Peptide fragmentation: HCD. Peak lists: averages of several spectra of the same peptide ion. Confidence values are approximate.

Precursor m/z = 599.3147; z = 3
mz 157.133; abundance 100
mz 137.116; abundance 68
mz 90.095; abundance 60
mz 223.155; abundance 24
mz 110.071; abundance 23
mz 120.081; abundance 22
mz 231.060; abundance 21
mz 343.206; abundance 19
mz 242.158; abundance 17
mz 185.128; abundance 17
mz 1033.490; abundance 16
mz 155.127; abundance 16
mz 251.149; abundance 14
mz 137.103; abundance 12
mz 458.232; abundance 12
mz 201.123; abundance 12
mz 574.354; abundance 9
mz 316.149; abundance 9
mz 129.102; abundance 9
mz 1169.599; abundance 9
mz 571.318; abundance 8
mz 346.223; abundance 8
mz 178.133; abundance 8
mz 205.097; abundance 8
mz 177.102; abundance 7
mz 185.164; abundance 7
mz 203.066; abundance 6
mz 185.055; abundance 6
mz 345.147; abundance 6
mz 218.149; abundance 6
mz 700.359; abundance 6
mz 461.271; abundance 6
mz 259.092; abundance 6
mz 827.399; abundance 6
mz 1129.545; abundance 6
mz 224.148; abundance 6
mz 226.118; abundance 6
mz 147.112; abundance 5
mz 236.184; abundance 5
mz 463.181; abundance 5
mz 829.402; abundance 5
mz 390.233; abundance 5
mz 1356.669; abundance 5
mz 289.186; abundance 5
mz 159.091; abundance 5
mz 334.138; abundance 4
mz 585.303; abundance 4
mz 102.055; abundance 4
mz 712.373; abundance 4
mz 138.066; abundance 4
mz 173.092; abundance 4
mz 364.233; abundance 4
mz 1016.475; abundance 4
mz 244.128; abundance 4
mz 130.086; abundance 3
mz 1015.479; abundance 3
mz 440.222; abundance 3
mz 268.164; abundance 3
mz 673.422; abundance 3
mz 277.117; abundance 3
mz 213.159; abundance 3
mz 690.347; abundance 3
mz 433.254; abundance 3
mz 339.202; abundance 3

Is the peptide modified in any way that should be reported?
Reportable modification: yes; a heavy SILAC label on K7 and a heavy SILAC label on K16.

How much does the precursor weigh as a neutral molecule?
The m/z less the proton mass (1.00728), all multiplied by 3, is 1794.922 Da.

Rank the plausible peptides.
#1 AIDDLVK(+8.01)GFEELDTSK(+8.01) (confidence 99%)

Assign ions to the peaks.
157.133 (a2+), 137.116 (y1-H2O+), 120.081 (Imm-F), 343.206 (y3+), 242.158 (y2+), 185.128 (b2+), 1033.490 (y9+), 155.127 (y1+), 458.232 (y4+), 1169.599 (y10+), 571.318 (y5+), 700.359 (y6+), 224.148 (y2-H2O+), 463.181 (internal-GFEE), 829.402 (y7+), 334.138 (internal-GFE), 585.303 (y10++), 102.055 (Imm-E), 1016.475 (y9-H2O+ iso1), 1015.479 (y9-H2O+), 440.222 (y4-H2O+)

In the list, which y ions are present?
y1, y2, y3, y4, y5, y6, y7, y9 and y10.